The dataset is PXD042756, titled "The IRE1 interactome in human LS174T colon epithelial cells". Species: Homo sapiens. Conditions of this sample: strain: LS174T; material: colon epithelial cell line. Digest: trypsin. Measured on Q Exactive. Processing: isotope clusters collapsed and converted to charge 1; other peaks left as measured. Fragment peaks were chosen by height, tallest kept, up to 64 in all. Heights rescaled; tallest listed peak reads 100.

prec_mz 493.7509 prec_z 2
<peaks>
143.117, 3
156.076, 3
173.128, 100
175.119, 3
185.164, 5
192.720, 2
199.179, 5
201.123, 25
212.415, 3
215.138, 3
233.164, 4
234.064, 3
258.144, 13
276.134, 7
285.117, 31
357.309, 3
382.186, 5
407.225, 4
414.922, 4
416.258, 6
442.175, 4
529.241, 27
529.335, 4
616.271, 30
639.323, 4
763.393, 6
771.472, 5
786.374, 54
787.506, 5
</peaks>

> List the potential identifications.
SLGISPFHE
Estimated probability: 0.99

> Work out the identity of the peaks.
173.128: a2 | 201.123: b2 | 258.144: b3 | 285.117: y2 | 382.186: int. PFH | 529.241: y4 | 616.271: y5 | 786.374: y7